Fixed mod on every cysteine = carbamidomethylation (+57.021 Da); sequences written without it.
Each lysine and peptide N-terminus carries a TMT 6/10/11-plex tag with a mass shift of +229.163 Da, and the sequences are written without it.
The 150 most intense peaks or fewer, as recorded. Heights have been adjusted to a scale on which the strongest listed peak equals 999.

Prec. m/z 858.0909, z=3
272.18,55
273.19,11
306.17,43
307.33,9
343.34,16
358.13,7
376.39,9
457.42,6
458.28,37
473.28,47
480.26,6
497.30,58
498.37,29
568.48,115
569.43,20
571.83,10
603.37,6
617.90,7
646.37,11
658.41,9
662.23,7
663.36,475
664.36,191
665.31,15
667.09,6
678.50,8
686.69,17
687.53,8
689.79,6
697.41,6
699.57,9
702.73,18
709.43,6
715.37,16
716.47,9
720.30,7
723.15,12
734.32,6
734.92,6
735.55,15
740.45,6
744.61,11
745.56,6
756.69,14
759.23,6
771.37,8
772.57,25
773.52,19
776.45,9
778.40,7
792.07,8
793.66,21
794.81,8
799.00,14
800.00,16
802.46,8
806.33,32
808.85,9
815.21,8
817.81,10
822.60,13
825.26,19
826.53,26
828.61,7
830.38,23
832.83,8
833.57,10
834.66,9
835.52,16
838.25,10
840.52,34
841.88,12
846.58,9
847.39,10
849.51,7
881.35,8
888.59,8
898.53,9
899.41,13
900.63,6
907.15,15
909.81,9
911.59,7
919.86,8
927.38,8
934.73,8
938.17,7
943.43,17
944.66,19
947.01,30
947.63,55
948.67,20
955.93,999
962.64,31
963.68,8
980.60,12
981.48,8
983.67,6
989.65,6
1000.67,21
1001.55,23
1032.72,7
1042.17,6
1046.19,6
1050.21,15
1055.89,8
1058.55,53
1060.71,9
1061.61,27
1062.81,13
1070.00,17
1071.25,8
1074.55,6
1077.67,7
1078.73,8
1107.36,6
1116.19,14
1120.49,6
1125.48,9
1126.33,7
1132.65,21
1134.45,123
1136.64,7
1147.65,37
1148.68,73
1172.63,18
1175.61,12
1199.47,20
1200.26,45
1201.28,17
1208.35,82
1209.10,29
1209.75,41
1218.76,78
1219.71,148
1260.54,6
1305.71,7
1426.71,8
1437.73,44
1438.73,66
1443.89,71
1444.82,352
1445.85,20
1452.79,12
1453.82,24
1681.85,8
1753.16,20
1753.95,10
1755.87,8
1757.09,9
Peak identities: 306.17: y2 +MR, 663.36: y5 +PME, 568.48: y7^2 +KD, 458.28: b2 +LD, 962.64: b6, 1061.61: b7 +V, 1437.73: b10 +NFD, 955.93: b12^2 +KD, 1134.45: b15^2 +PME, 1199.47: b16^2 +M, 664.36: y5 13C, 963.68: b6 13C
Call: LDNNFEVNFDKDPMEMR, 99%
Modifications: only the fixed ones
Chemical formula: C106[13C]8H176N26[15N]2O35S2
Mass error: +0.2 ppm
Share of listed intensity explained: 44%
Cleavages seen: 7 of 16
Protein match: Intermembrane lipid transfer protein VPS13C (VPS13C, Q709C8)
Protein positions: 3156-3172
Taxon: Homo sapiens
Order not shown by the fragments: L1-D2, N3-E6, N8-D10, K11-D12, P13-E15

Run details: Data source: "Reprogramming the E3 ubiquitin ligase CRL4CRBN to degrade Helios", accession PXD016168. organism=Homo sapiens. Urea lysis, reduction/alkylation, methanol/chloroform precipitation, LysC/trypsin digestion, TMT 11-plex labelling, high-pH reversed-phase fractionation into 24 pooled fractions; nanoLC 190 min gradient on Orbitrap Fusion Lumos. Conditions of this sample: run type: fraction series; strain: Jurkat; material: cells; health: T-cell acute lymphoblastic leukemia cell line; time: 4 hours; tmt channels: vehicle (DMSO) x3, ALV1 1 µM, ALV2 1 µM; fraction: 16. Proteins were subjected to digestion with trypsin. MS instrument: Orbitrap Fusion Lumos | fragmentation: CID. Fragment tolerance: 0.5 m/z.